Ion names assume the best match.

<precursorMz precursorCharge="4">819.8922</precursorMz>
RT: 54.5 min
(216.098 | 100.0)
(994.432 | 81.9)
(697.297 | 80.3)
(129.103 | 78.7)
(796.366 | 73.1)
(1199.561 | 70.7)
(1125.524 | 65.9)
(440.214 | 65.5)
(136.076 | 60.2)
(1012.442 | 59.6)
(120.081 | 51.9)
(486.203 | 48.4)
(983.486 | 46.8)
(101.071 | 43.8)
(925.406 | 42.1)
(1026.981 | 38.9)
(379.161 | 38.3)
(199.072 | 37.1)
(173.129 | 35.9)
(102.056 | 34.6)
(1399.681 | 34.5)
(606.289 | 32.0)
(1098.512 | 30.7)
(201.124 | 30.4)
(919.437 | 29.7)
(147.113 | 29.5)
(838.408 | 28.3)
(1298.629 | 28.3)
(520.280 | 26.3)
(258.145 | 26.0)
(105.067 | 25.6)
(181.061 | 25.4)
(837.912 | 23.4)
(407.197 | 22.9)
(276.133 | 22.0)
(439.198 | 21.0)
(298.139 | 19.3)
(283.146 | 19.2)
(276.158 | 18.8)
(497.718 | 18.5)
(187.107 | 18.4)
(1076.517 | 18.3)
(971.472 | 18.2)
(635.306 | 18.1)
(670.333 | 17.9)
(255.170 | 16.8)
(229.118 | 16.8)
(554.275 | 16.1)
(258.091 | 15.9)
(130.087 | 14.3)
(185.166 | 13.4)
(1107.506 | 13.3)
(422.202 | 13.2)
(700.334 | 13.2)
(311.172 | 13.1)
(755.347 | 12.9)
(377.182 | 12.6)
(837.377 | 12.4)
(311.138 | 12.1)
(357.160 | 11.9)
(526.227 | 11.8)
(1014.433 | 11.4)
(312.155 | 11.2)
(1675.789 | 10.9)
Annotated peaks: 216.10 = SQ internal; 994.43 = b9-H2O; 697.30 = b6; 129.10 = y1-H2O; 796.37 = b7; 1199.56 = y10; 1125.52 = b10; 440.21 = b4; 136.08 = imm. Y; 1012.44 = b9; 120.08 = imm. F; 486.20 = EPC[Carbamidomethyl]V internal; 983.49 = y8; 101.07 = imm. Q; 925.41 = b8; 1026.98 = y17++; 379.16 = SQY internal; 173.13 = SL-CO internal; 102.06 = imm. E; 1399.68 = y12; 1098.51 = y9; 201.12 = SL internal; 919.44 = y15++; 147.11 = y1; 838.41 = y14++ 13C; 1298.63 = y11; 520.28 = y4; 258.15 = y2-H2O; 837.91 = y14++; 407.20 = y3; 276.13 = FQ internal; 439.20 = QYF internal; 283.15 = YF-CO internal; 276.16 = y2; 497.72 = b9-H2O++; 187.11 = VS internal; 1076.52 = y18++; 635.31 = y5; 229.12 = VE internal; 258.09 = PC[Carbamidomethyl] internal; 130.09 = y1-NH3; 1107.51 = b10-H2O; 422.20 = b4-H2O; 311.17 = b3; 377.18 = FQT internal; 311.14 = YF internal; 357.16 = PC[Carbamidomethyl]V internal; 526.23 = SQYF internal
Best candidate: [Gln->pyro-Glu]-QAKEPC[Carbamidomethyl]VESLVSQYFQTVTDYGKDLMEK
Reliability: 0.99
Modifications: cyclisation to pyroglutamate on the N-terminus and carbamidomethylation on C6
Formula: C144H222N34O49S2
Calculated mass: 3275.5366 Da
Precursor error: +0.9 ppm
Matched intensity: 85%
Backbone bonds with an ion: 20 of 27
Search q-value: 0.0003
Source protein: Apolipoprotein A-II (APOA2, P02652)
Protein's organism: Homo sapiens
Observed mass: 3275.540 Da

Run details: This one is from Homo sapiens. Proteolytic enzyme: trypsin. Instrument used: Q Exactive.